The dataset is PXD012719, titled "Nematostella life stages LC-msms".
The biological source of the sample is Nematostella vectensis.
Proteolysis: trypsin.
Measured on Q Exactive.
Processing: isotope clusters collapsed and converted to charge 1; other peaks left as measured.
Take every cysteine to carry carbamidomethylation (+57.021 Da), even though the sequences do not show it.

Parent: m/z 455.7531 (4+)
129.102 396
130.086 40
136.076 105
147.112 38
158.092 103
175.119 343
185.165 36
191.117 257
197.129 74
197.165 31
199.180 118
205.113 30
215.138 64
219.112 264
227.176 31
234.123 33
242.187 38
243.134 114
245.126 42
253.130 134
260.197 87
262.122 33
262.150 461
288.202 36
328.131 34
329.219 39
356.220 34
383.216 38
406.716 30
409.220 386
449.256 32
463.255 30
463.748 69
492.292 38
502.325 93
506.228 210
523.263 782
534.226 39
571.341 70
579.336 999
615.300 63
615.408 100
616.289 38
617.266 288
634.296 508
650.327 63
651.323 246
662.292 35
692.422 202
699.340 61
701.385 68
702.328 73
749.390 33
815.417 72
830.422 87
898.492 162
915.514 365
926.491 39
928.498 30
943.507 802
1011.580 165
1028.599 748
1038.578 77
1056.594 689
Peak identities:
175.12,y1 +R
262.15,y2 +S
409.22,y3 +F
205.11,y3^2+
523.26,y4 +N
651.32,y5 +Q
242.19,b2 +KL
329.22,b3 +S
701.39,b6 +KED
830.42,b7 +E
943.51,b8 +L
1056.59,b9 +L
158.09,y1-NH3
245.13,y2-NH3
253.13,y4-H2O^2+
634.30,y5-NH3
406.72,b7-H2O^2+
926.49,b8-NH3
463.26,b8-H2O^2+
463.75,b8-NH3^2+
1038.58,b9-H2O
915.51,a8
1028.60,a9
199.18,internal-LL-CO
215.14,internal-EL-CO
227.18,internal-LL
243.13,internal-EL
356.22,internal-ELL
Best hit: KLSKEDELLLQNFSR
Est. probability: 99%
Chemical formula: C80H134N22O26
Matched intensity: 60%
Bond coverage: 11 of 14
Protein's organism: Nematostella vectensis
Precursor neutral mass: 1818.983 Da
Order taken from the database: K1-L2, K4-D6